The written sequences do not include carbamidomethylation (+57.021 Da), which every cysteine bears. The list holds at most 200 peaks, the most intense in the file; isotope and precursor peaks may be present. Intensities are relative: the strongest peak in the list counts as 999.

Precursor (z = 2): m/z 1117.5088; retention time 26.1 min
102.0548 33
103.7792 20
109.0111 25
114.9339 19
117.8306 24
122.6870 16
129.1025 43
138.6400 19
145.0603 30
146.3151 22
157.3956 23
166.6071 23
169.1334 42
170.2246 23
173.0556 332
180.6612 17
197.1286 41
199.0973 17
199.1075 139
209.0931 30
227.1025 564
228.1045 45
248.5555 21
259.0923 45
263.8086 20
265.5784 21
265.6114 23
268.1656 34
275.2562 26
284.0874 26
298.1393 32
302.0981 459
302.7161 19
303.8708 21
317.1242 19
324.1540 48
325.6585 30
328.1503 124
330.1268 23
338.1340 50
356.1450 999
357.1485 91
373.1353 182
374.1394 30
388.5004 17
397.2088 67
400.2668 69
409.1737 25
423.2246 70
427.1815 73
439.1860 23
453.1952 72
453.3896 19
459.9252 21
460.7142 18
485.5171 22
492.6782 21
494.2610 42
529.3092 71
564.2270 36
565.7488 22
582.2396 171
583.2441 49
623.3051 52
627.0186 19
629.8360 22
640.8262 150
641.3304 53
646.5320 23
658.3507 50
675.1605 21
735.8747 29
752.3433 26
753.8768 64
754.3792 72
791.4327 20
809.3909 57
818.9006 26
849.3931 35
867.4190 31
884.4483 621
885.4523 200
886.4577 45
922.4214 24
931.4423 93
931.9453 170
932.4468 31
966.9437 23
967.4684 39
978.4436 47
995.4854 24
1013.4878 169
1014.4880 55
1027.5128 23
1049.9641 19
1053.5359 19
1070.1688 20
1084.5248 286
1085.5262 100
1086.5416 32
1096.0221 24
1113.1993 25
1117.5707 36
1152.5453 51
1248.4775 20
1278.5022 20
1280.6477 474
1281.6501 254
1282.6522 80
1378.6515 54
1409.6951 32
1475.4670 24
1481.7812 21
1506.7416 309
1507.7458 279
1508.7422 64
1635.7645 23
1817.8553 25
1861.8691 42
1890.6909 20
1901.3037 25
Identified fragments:
- y3, 400.27
- y4, 529.31
- y5, 658.35
- y7, 884.45
- y8, 1013.49
- y9, 1084.52
- y11, 1280.65
- y11++, 640.83
- y12, 1409.70
- y13, 1506.74
- y13++, 753.88
- y16, 1861.87
- y16++, 931.44
- b1, 173.06
- b2, 302.10
- b3, 373.14
- y1-H2O, 129.10
- y7-NH3, 867.42
- y8-H2O, 995.49
- y14-H2O++, 809.39
- b2-H2O, 284.09
- a1, 145.06
- int. PV-CO, 169.13
- int. PV, 197.13
- int. PE-CO, 199.11
- int. PE-H2O, 209.09
- int. PE, 227.10
- int. EE, 259.09
- int. PVA, 268.17
- int. EAP, 298.14
- int. PEP, 324.15
- int. PEE-H2O, 338.13
- int. PEE, 356.15
- int. EPVA, 397.21
- int. PEPV, 423.22
- int. EAPE, 427.18
- int. PEEP, 453.20
- int. PEPVA, 494.26
- int. PEEPE, 582.24
- int. PEPVAE, 623.31
- imm. E, 102.05
- int. PE M+1, 228.10
- int. PEE M+1, 357.15
- b3 M+1, 374.14
- int. PEEPE M+1, 583.24
- y11++ M+1, 641.33
- y13++ M+1, 754.38
- y7 M+1, 885.45
- y7 M+2, 886.46
- y16++ M+1, 931.95
- y16++ M+2, 932.45
- y8 M+1, 1014.49
- y9 M+1, 1085.53
- y11 M+1, 1281.65
- y11 M+2, 1282.65
- y13 M+1, 1507.75
- y13 M+2, 1508.74
What it could be: {"[Carbamyl]-EEAPEEPEPVAEPEEERPK": 0.99}
PTMs: carbamylation on the N-terminus | Elemental formula: C94H144N24O39 | Theoretical neutral mass: 2233.0023 Da | Error: +0.4 ppm | Matched intensity: 83% | Cleavages seen: 12 of 18 | Source protein: Troponin T, slow skeletal muscle (TNNT1, P13805) | Protein positions: 23-41 | Residues whose order the peaks leave open: P4-E6, P9-V10, P13-E14, R17-K19

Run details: The sample was obtained from Homo sapiens. The fragments were produced by HCD.